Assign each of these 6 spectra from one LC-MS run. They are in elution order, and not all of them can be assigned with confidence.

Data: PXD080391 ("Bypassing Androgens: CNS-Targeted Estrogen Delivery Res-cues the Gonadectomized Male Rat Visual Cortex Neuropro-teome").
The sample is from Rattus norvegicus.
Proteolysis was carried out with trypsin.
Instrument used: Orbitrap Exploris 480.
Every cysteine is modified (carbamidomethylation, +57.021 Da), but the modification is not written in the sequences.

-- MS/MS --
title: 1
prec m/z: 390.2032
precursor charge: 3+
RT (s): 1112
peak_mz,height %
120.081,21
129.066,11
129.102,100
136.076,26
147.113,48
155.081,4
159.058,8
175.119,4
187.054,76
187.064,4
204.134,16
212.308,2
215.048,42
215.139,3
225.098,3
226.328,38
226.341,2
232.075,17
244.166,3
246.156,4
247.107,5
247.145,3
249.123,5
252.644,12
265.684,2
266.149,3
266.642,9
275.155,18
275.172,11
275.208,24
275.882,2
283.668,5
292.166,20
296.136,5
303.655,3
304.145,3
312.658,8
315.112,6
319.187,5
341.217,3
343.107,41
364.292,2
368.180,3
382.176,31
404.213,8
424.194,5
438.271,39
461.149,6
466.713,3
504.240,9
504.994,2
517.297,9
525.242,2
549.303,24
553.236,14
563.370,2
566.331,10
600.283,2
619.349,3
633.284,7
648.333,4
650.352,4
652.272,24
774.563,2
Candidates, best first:
1. ASHQEVLEAGK	0.90
Cleavages seen: 8 of 10
Source protein: Purine nucleoside phosphorylase (Pnp, P85973)
Protein's organism: Rattus norvegicus
Residues whose order the peaks leave open: A1-H3
Fragment assignments:
129.102,y1-H2O+
147.113,y1+
204.134,y2+
275.172,y3+
296.136,b3+
404.213,y4+
424.194,b4+
517.297,y5+
525.242,a5+
553.236,b5+

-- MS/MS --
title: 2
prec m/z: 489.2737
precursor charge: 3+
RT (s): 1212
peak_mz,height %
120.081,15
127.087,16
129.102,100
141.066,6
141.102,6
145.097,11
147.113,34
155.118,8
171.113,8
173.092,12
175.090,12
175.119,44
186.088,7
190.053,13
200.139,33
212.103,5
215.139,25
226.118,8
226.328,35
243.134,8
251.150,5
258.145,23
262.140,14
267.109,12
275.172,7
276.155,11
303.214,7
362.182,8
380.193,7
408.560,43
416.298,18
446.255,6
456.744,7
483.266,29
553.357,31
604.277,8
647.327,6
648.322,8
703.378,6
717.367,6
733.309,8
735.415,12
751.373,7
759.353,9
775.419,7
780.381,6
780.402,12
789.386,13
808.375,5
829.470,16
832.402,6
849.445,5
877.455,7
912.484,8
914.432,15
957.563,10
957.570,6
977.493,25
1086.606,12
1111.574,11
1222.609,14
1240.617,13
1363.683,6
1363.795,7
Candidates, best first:
1. KHIQDLNWQRK	0.90
Cleavages seen: 4 of 10
Residues whose order the peaks leave open: K1-L6, W8-Q9
Fragment assignments:
129.102,y1-H2O+
147.113,y1+
303.214,y2+
483.266,precursor-H2O+++
735.415,b6+
849.445,b7+

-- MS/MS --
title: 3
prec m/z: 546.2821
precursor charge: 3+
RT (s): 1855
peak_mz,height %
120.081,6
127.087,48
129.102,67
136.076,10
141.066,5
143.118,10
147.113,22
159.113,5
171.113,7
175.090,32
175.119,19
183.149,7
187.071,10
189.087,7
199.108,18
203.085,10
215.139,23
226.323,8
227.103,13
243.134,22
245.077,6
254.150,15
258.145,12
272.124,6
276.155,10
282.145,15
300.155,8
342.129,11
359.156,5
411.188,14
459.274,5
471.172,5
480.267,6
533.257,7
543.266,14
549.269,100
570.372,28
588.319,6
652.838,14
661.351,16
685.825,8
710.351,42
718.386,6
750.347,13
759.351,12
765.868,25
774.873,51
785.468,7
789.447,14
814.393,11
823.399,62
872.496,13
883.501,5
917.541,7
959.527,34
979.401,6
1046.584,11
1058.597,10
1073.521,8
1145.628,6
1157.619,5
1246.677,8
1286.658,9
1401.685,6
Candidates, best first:
1. AMSTTSVSSSQPGKLR	0.99
Cleavages seen: 9 of 15
Source protein: Drebrin-like protein (Dbnl, Q9JHL4)
Protein's organism: Rattus norvegicus
Residues whose order the peaks leave open: A1-M2, S3-T4, S10-Q11, P12-L15
Fragment assignments:
175.090,a2+
175.119,y1+
203.085,b2+
480.267,y9++
570.372,y5+
785.468,y7+
872.496,y8+
959.527,y9+
1058.597,y10+
1145.628,y11+
1246.677,y12+

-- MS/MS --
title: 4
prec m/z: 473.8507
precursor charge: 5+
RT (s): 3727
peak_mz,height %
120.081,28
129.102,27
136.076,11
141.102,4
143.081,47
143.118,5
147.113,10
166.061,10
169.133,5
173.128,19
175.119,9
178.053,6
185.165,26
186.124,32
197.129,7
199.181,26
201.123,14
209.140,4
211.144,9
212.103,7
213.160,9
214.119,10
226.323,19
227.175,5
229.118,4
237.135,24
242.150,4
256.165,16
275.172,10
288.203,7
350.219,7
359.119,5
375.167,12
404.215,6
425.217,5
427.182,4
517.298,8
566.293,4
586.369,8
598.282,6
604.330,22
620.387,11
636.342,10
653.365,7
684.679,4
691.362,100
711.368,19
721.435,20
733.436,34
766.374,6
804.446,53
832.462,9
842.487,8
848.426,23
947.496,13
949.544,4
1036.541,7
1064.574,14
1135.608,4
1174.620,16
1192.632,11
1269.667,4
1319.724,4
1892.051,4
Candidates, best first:
1. ISIFGHSMGGHGALICALKNPGK	0.60
Fragment assignments:
120.081,imm F
129.102,y1-H2O+
147.113,y1+
173.128,a2+
186.124,y2-H2O+
201.123,b2+
684.679,y20+++

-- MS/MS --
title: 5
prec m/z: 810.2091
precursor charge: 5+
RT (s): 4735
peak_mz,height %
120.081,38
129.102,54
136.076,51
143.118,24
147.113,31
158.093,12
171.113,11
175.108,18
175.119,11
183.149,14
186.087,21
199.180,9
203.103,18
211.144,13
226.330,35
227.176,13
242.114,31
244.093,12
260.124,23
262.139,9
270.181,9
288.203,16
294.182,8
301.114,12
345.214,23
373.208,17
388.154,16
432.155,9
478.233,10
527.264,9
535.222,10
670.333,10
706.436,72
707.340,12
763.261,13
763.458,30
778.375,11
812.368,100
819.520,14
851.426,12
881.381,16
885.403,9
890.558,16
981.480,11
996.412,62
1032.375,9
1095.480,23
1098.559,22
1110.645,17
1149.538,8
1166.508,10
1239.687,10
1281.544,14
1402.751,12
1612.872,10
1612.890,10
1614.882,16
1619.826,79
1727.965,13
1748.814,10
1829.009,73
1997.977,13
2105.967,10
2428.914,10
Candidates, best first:
1. FAHTNVESLVKEYDDNGEGITIFRPLHLANKFEDK	0.90
Cleavages seen: 9 of 34
Source protein: Protein disulfide-isomerase A3 (Pdia3, P11598)
Protein's organism: Rattus norvegicus
Residues whose order the peaks leave open: F1-V6, E7-V10, K11-D15, N16-I20, F23-L28, A29-E33
Fragment assignments:
120.081,imm F
129.102,y1-H2O+
136.076,imm Y
147.113,y1+
244.093,internal GEG
262.139,y2+
301.114,internal NGE
670.333,b6+
851.426,y7+
981.480,b9-H2O+
1098.559,b10+
1614.882,y13+
1727.965,y14+
1748.814,b15+
1829.009,y15+

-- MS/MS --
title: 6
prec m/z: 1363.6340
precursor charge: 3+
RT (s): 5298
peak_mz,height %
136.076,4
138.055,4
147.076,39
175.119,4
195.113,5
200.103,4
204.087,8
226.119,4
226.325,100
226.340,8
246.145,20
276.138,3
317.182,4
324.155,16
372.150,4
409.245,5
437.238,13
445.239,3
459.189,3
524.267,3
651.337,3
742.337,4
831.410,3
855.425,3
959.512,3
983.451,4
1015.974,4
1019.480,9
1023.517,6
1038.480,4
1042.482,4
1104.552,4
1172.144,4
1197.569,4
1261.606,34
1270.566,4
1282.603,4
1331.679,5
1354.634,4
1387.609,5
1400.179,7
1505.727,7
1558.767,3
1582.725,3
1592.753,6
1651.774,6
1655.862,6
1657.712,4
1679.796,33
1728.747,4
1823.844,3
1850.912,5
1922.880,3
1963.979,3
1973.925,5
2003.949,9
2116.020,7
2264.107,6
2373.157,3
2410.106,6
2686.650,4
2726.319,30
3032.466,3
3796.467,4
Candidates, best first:
1. ADDTFEALRIEPFSSPPELPDVM(ox)KPQDSGGSANEQAVQ	0.90
Cleavages seen: 12 of 37
Residues whose order the peaks leave open: A1-R9, I10-E11, P12-F13, P16-L19, P20-K24, Q26-E34
Fragment assignments:
147.076,y1+
246.145,y2+
317.182,y3+
324.155,internal PPE
372.150,internal NEQ
437.238,internal PPEL
445.239,y4+
459.189,internal PDVM(ox)
651.337,internal PELPDV
742.337,y7-NH3+
1019.480,b9+
1261.606,b11+
1387.609,y14+
1400.179,b25++
1505.727,b13+
1592.753,b14+
1679.796,b15+
2116.020,b19+
2410.106,y23+